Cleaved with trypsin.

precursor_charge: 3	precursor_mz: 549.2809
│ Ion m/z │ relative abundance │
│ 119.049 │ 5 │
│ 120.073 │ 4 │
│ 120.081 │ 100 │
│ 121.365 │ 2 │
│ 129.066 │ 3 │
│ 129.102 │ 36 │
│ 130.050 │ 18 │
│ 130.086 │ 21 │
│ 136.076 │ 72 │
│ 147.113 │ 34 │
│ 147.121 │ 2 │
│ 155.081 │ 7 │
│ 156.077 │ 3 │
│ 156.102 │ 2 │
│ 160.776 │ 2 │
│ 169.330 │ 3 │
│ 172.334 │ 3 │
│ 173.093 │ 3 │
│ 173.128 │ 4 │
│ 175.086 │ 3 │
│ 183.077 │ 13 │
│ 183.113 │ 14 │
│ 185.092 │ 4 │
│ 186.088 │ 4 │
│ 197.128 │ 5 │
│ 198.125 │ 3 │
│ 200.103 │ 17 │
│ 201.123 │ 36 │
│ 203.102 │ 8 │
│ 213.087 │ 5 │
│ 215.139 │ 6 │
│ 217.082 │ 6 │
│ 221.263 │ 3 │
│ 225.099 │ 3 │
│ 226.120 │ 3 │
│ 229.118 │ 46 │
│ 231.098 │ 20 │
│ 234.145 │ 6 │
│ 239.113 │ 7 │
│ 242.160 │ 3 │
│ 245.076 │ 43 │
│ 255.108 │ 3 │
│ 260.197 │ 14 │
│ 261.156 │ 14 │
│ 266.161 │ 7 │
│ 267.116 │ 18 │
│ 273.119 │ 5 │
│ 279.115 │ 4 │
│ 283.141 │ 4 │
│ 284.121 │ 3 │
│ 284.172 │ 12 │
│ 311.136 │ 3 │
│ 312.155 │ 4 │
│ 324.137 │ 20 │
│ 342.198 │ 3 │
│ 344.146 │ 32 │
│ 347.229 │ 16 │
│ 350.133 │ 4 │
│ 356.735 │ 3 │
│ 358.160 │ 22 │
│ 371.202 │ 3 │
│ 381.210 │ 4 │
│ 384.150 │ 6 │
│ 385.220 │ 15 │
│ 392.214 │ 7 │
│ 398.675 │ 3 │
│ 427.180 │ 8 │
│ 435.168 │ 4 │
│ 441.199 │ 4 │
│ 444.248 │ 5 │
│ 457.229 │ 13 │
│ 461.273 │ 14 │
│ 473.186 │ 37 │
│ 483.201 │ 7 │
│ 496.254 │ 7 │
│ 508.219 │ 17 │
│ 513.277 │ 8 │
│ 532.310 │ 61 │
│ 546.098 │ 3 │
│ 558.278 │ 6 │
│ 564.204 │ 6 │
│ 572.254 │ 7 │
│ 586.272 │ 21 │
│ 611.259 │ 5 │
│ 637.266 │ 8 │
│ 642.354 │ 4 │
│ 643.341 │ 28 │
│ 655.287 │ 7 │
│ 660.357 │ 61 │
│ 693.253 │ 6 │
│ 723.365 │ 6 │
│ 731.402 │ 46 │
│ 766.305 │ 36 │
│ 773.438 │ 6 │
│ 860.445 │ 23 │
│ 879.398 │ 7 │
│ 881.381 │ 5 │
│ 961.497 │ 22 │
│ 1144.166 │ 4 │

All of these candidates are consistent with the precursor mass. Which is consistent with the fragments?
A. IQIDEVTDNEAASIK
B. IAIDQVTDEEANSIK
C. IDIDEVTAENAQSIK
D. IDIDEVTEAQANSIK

Chosen: D (IDIDEVTEAQANSIK). Ion matches (b and y): 3 for A, 5 for B, 10 for C and 12 for D.

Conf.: high
Ions assigned: 147.11 -> y1 | 260.20 -> y2 | 347.23 -> y3 | 461.27 -> y4 | 532.31 -> y5 | 731.40 -> y7 | 860.45 -> y8 | 961.50 -> y9 | 229.12 -> b2 | 342.20 -> b3 | 457.23 -> b4 | 586.27 -> b5 | 129.10 -> y1-H2O | 130.09 -> y1-NH3 | 444.25 -> y4-NH3 | 642.35 -> y6-H2O | 643.34 -> y6-NH3 | 201.12 -> a2 | 558.28 -> a5 | 255.11 -> int ANS-H2O | 273.12 -> int ANS | 344.15 -> int DID | 358.16 -> int IDE | 473.19 -> int DIDE